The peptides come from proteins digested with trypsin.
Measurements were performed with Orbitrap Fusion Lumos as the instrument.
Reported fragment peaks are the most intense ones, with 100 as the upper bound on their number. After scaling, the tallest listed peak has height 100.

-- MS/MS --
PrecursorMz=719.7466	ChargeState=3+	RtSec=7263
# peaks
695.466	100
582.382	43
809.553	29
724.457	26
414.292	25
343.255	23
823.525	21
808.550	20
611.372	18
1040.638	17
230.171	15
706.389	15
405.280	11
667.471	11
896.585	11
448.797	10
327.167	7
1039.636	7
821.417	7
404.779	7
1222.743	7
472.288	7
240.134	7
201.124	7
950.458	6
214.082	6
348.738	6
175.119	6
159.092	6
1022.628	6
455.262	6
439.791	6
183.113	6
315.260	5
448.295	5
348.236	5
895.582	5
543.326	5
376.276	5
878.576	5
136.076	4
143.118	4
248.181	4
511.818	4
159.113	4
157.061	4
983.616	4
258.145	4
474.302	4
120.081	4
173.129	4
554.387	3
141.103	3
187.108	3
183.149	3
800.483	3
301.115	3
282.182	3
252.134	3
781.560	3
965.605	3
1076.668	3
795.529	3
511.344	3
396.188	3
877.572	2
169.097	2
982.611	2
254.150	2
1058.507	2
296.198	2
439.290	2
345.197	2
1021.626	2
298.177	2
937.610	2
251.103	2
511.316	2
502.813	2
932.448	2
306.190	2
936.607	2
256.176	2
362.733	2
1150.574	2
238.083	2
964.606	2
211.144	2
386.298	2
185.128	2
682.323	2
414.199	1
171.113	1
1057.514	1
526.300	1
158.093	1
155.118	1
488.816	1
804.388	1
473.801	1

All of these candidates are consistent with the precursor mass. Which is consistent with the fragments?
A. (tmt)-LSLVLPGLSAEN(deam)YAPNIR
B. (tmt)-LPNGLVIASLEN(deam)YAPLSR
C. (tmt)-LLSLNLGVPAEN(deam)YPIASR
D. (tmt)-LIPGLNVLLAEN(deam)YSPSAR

B, that is, (tmt)-LPNGLVIASLEN(deam)YAPLSR. Per candidate, the matched b and y ions number 2 for A, 12 for B, 6 for C and 3 for D.

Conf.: firm, 99%
Labelled peaks:
136.08: immonium Y
158.09: y_1-NH3
175.12: y_1
230.17: cleaved tag
282.18: int. APL
298.18: int. PLS
315.26: a_1
343.26: b_1
455.26: y_4-NH3
472.29: y_4
526.30: y_5-NH3
543.33: y_5
611.37: b_4
706.39: y_6
724.46: b_5
795.53: a_6
804.39: y_7-NH3
821.42: y_7
823.53: b_6
932.45: y_8-H2O
936.61: b_7
937.61: b_7 iso1
950.46: y_8
1076.67: b_9-H2O
1150.57: y_10